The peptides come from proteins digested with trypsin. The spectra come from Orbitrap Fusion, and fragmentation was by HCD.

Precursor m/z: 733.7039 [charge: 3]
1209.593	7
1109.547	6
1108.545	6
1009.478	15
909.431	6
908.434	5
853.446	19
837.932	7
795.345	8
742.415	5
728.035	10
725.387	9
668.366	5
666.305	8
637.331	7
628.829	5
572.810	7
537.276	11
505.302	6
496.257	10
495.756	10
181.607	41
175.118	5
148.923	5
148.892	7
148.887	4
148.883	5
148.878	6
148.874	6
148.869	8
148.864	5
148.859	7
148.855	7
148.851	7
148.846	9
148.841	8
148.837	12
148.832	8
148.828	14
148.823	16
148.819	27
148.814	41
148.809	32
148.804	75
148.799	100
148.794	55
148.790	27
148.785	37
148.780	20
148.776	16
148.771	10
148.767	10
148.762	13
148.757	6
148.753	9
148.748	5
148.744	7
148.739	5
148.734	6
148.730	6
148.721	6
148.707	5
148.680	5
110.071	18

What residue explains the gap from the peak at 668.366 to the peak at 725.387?
The observed gap, 57.021, agrees with the residue mass of glycine (G), 57.021.

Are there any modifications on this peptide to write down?
Yes: a TMT 6/10/11-plex tag on the N-terminus.

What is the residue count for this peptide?
A total of 17 residues.

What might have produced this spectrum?
[+229.1629]-FQYGQHTVTLETGMMAR
Confidence: 99%

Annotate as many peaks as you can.
y_1 +R = 175.118 | y_6 = 666.305 | y_7 +E = 795.345 | y_8 +L = 908.434 | y_9 +T = 1009.478 | y_10 +V = 1108.545 | y_11 +T = 1209.593 | b_2 +[+229.1629]-FQ = 505.302 | b_3 +Y = 668.366 | b_4 +G = 725.387 | b_5 +Q = 853.446 | b_6^2 +H = 495.756 | b_7-18^2 = 537.276 | b_9-18^2 = 637.331 | b_13-17^2 = 837.932 | p-17^3 = 728.035 | imm H = 110.071 | b_6^2 13C = 496.257 | y_8 13C = 909.431 | y_10 13C = 1109.547

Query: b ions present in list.
b2, b3, b4, b5 and b6.